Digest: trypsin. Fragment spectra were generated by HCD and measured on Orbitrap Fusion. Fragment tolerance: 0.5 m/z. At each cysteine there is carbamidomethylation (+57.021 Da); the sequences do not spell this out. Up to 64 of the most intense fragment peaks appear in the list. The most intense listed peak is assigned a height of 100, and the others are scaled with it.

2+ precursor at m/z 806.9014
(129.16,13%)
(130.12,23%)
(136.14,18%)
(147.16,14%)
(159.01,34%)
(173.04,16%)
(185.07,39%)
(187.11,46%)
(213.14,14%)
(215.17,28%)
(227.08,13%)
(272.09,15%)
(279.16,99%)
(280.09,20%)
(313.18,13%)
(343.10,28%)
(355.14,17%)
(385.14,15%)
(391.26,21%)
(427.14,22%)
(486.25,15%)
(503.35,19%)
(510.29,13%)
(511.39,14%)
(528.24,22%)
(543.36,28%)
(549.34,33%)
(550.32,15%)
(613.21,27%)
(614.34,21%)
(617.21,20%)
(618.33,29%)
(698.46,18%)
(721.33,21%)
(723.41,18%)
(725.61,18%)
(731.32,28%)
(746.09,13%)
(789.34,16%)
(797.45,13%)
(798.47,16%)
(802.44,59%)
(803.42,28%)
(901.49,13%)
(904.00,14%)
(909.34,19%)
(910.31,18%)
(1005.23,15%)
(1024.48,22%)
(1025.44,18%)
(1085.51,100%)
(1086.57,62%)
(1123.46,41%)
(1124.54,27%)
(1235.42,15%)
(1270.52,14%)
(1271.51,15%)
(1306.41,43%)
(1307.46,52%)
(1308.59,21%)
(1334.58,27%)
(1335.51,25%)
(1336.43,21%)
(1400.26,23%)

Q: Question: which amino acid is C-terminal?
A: Arginine, R.

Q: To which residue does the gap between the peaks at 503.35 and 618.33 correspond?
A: Gap: 114.98 | Match: aspartate (D) | Residue mass: 115.03

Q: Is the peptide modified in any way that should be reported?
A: Yes, list cyclisation to pyroglutamate on the N-terminus.

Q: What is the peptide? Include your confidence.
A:
  (pyro)-QEWTPSVALDLNTR - 0.99

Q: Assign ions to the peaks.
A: [(159.01, "immonium W"), (213.14, "a2"), (427.14, "b3"), (486.25, "y4-NH3"), (503.35, "y4"), (528.24, "b4"), (543.36, "y10(2+)"), (618.33, "y5"), (731.32, "y6"), (802.44, "y7"), (803.42, "y7 M+1"), (901.49, "y8"), (1085.51, "y10"), (1086.57, "y10 M+1")]

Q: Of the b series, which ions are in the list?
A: b3 and b4.

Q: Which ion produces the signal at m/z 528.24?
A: m/z 528.24: b4, the first 4 residues (QEWT), charge 1+.